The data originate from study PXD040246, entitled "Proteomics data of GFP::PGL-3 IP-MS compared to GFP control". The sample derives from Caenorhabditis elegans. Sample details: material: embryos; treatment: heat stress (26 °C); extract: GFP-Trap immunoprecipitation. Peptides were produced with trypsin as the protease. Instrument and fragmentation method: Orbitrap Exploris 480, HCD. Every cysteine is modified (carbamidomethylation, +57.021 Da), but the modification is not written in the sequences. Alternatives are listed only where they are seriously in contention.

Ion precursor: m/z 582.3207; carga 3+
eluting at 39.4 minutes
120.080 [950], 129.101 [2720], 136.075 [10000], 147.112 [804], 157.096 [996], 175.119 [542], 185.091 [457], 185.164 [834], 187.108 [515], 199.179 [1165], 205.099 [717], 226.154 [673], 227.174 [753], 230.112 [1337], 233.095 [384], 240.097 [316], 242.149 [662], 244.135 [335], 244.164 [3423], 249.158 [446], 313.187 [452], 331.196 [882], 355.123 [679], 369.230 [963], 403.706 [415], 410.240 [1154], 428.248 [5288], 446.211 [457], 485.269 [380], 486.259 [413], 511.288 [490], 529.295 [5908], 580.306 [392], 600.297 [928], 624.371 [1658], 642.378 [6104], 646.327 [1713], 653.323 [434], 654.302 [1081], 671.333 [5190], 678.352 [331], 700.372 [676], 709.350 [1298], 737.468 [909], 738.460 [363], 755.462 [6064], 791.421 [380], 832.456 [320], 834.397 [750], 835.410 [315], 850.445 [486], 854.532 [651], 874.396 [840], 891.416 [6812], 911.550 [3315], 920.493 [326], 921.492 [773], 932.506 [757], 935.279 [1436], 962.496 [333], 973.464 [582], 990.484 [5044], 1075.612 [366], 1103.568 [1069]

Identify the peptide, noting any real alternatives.
KLEDNAYGVLLTPSPK [confident, 99%]

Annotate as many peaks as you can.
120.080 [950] ?, 129.101 [2720] y1-H2O, 136.075 [10000] immonium Y, 147.112 [804] y1, 157.096 [996] y3-H2O^2, 175.119 [542] ?, 185.091 [457] int PS, 185.164 [834] ?, 187.108 [515] ?, 199.179 [1165] int LL-CO, 205.099 [717] ?, 226.154 [673] y2-H2O, 227.174 [753] int LL, 230.112 [1337] ?, 233.095 [384] ?, 240.097 [316] ?, 242.149 [662] ?, 244.135 [335] ?, 244.164 [3423] y2, 249.158 [446] ?, 313.187 [452] y3-H2O, 331.196 [882] y3, 355.123 [679] ?, 369.230 [963] y7-H2O^2, 403.706 [415] ?, 410.240 [1154] y4-H2O, 428.248 [5288] y4, 446.211 [457] b8^2, 485.269 [380] ?, 486.259 [413] ?, 511.288 [490] y5-H2O, 529.295 [5908] y5, 580.306 [392] ?, 600.297 [928] b5, 624.371 [1658] y6-H2O, 642.378 [6104] y6, 646.327 [1713] ?, 653.323 [434] b6-H2O, 654.302 [1081] b6-NH3, 671.333 [5190] b6, 678.352 [331] ?, 700.372 [676] ?, 709.350 [1298] ?, 737.468 [909] ?, 738.460 [363] ?, 755.462 [6064] y7, 791.421 [380] ?, 832.456 [320] ?, 834.397 [750] b7, 835.410 [315] ?, 850.445 [486] ?, 854.532 [651] y8, 874.396 [840] b8-NH3, 891.416 [6812] b8, 911.550 [3315] y9, 920.493 [326] ?, 921.492 [773] ?, 932.506 [757] ?, 935.279 [1436] ?, 962.496 [333] ?, 973.464 [582] b9-NH3, 990.484 [5044] b9, 1075.612 [366] ?, 1103.568 [1069] b10

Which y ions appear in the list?
y1, y2, y3, y4, y5, y6, y7, y8 and y9.